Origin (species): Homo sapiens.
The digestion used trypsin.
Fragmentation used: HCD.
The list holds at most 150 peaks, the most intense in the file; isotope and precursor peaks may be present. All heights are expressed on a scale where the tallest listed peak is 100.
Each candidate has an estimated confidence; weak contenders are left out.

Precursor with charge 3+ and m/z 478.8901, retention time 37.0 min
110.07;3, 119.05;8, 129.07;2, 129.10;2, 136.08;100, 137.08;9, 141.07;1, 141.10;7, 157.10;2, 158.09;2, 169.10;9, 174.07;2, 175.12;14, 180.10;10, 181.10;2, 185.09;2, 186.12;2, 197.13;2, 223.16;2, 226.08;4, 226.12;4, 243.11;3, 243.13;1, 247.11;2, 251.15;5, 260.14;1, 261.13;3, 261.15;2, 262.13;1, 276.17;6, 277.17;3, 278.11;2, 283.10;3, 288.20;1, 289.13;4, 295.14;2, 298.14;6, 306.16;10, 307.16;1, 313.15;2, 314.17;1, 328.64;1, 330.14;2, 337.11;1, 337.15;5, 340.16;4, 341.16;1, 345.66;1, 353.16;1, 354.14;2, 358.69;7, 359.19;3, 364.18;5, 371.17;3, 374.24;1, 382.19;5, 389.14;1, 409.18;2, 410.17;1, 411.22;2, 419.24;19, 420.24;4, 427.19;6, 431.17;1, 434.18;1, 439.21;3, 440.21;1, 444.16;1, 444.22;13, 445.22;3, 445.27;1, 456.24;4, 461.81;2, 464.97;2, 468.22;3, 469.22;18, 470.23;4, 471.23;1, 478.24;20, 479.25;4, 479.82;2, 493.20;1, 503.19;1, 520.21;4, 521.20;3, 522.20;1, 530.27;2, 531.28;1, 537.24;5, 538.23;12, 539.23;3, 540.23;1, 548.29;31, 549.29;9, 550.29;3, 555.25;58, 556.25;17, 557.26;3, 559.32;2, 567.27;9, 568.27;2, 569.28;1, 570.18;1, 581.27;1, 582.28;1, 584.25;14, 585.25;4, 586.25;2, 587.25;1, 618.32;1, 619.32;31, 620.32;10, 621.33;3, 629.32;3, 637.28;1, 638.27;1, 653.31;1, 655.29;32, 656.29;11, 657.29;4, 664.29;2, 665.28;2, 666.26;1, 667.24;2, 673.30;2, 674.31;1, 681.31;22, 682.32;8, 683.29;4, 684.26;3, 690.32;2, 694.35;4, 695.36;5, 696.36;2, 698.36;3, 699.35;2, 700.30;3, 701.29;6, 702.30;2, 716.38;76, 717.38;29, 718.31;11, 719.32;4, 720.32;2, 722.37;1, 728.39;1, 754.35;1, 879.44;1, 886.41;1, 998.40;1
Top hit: SPQNQYPAELMR picked at isotope +1
Match probability: 0.90
Modified residues: none
Theoretical neutral mass: 1432.6769 Da
Matched intensity: 63%
From protein: DNA replication licensing factor MCM7 (MCM7, P33993)
Neutral mass: 1433.648 Da (M+1 peak)
Order not fixed by the main ion series: S1-P2
Ion assignments:
- 175.12: y(1) +R
- 306.16: y(2) +M
- 419.24: y(3) +L
- 548.29: y(4) +E
- 619.32: y(5) +A
- 716.38: y(6) +P
- 358.69: y(6)(2+)
- 879.44: y(7) +Y
- 185.09: b(2) +SP
- 313.15: b(3) +Q
- 427.19: b(4) +N
- 555.25: b(5) +Q
- 718.31: b(6) +Y
- 886.41: b(8) +PA
- 158.09: y(1)-17
- 289.13: y(2)-17
- 530.27: y(4)-18
- 698.36: y(6)-18
- 699.35: y(6)-17
- 295.14: b(3)-18
- 409.18: b(4)-18
- 410.17: b(4)-17
- 537.24: b(5)-18
- 538.23: b(5)-17
- 700.30: b(6)-18
- 701.29: b(6)-17
- 157.10: a(2)
- 690.32: a(6)
- 141.10: int PA-28
- 169.10: int PA
- 226.12: int PQ
- 243.11: int QN
- 261.13: int YP
- 298.14: int PAE
- 314.17: int AEL
- 340.16: int PQN
- 371.17: int QNQ
- 411.22: int PAEL
- 136.08: Y immonium
- 137.08: Y immonium 13C
- 262.13: int YP 13C
- 307.16: y(2) 13C
- 341.16: int PQN 13C
- 359.19: y(6)(2+) 13C
- 420.24: y(3) 13C
- 531.28: y(4)-18 13C
- 539.23: b(5)-17 13C
- 540.23: b(5)-17 13C2
- 549.29: y(4) 13C
- 550.29: y(4) 13C2
- 556.25: b(5) 13C
- 557.26: b(5) 13C2
- 620.32: y(5) 13C
- 621.33: y(5) 13C2
- 702.30: b(6)-17 13C
- 717.38: y(6) 13C
- 719.32: b(6) 13C
- 720.32: b(6) 13C2